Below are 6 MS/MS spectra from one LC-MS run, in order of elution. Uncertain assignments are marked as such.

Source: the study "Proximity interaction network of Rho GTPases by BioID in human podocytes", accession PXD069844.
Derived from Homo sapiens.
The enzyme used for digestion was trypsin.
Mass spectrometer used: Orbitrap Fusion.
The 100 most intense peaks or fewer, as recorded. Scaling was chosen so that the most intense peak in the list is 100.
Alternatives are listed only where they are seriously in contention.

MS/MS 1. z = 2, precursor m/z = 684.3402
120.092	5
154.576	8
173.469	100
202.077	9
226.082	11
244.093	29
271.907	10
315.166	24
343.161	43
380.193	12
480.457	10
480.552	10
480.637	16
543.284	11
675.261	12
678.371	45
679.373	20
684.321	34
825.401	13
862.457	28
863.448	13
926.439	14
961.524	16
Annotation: 678.371: y6, 825.401: y7, 926.439: y8, 244.093: b2, 343.161: b3, 543.284: b5, 862.457: y8-CH4SO, 961.524: y9-CH4SO, 226.082: b2-H2O, 315.166: a3, 679.373: y6 isotope
Putative IDs:
1. (fo)-TNVVTM(ox)PTAHPR	40%

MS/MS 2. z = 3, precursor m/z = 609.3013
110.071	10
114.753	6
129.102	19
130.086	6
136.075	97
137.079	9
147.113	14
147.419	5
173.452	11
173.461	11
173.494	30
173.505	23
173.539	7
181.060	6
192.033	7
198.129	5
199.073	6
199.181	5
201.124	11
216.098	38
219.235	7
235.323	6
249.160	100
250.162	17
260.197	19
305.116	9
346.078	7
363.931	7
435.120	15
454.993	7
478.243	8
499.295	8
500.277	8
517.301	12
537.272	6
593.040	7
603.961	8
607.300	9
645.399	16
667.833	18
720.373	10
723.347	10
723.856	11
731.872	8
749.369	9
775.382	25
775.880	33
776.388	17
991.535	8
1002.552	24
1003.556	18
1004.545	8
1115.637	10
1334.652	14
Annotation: no assignments
Putative IDs: no peptide assigned

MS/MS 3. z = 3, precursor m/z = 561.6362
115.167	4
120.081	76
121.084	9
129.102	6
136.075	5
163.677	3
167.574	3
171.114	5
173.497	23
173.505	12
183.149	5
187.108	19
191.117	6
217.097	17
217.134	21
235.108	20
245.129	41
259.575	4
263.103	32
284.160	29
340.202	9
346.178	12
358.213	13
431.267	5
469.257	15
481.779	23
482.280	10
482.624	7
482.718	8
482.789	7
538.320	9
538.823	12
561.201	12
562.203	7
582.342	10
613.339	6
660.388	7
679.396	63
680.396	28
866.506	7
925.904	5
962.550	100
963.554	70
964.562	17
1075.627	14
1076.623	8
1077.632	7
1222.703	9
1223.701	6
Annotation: 469.257: y3, 582.342: y4, 679.396: y5, 340.202: y5 2+, 962.550: y7, 481.779: y7 2+, 1075.627: y8, 538.320: y8 2+, 1222.703: y9, 660.388: y10 2+, 263.103: b2, 235.108: a2, 217.134: int. PF-CO, 245.129: int. PF, 284.160: int. PK(cm), 346.178: int. TPF, 358.213: int. PFL, 120.081: imm F, 121.084: imm F isotope, 482.280: y7 2+ isotope, 680.396: y5 isotope, 963.554: y7 isotope, 964.562: y7 2nd isotope, 1076.623: y8 isotope, 1077.632: y8 2nd isotope, 1223.701: y9 isotope
Putative IDs:
1. FDTPFLPK(cm)PLFFR	75%

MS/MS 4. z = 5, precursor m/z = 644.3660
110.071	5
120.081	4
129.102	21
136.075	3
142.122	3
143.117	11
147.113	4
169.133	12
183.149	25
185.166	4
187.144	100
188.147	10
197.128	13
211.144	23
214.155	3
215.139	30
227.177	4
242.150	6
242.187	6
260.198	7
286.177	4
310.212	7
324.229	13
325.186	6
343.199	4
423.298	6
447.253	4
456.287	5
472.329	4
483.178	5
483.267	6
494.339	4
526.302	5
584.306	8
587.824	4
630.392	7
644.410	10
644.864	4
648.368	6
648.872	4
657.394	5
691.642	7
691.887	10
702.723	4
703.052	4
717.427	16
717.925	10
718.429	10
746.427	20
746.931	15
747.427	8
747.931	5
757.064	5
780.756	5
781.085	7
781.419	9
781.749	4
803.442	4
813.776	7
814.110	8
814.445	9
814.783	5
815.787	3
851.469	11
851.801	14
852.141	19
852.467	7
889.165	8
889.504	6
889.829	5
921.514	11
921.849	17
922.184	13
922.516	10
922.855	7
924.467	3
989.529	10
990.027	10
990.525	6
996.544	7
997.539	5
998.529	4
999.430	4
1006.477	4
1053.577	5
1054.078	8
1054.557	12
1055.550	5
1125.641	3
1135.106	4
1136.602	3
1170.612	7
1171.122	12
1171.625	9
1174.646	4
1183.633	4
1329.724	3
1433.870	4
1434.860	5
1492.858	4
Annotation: no assignments
Putative IDs: unassigned

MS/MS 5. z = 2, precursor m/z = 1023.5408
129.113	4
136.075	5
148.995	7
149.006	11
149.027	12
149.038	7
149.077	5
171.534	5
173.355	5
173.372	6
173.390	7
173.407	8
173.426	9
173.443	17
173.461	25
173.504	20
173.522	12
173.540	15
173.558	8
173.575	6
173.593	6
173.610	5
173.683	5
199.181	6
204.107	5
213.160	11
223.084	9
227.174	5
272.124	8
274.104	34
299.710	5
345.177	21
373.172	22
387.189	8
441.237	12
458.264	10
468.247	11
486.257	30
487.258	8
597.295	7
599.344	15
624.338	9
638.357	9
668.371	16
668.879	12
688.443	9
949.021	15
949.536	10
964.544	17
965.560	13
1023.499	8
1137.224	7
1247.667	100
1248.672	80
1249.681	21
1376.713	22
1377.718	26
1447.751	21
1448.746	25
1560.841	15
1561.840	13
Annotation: 688.443: y6, 964.544: y8, 1247.667: y11, 624.338: y11 2+, 1376.713: y12, 1447.751: y13, 1560.841: y14, 274.104: b3, 373.172: b4, 486.257: b5, 599.344: b6, 468.247: b5-H2O, 345.177: a4, 458.264: a5, 213.160: int. VL, 272.124: int. GDV, 129.113: imm R, 487.258: b5 isotope, 1248.672: y11 isotope, 1249.681: y11 2nd isotope, 1377.718: y12 isotope, 1448.746: y13 isotope, 1561.840: y14 isotope
Putative IDs:
1. TGDVLLAEPADFESLLLSR	90%
Precursor error: -0.5 ppm; Source protein: Probable ATP-dependent RNA helicase DDX20 (DDX20, Q9UHI6)

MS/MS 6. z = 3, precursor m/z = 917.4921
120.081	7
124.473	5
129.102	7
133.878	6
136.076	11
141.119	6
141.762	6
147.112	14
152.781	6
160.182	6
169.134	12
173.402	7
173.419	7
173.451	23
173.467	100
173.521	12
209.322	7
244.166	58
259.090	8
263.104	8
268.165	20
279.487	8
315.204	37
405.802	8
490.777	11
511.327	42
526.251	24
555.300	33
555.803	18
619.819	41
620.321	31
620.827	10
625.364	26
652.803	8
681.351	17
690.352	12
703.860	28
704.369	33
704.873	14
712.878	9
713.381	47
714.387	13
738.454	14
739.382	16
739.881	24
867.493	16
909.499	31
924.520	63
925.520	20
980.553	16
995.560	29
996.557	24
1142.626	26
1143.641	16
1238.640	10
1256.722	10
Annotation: 147.112: y1, 244.166: y2, 315.204: y3, 511.327: y5, 625.364: y6, 738.454: y7, 867.493: y8, 924.520: y9, 995.560: y10, 1142.626: y11, 713.381: b6, 909.499: b8, 980.553: b9, 490.777: b9 2+, 555.300: b10 2+, 1238.640: b11, 619.819: b11 2+, 712.878: b13 2+, 129.102: y1-H2O, 703.860: b13-H2O 2+, 704.369: b13-NH3 2+, 739.382: b14-H2O 2+, 739.881: b14-NH3 2+, 268.165: int. PVA, 526.251: int. PVAEE, 120.081: imm F, 555.803: b10 2+ isotope, 620.321: b11 2+ isotope, 620.827: b11 2+ 2nd isotope, 704.873: b13-NH3 2+ isotope, 714.387: b6 isotope, 925.520: y9 isotope, 996.557: y10 isotope
Putative IDs:
1. LQAK(cm)DVPVAEEVSALFAGELNPVAPK	65%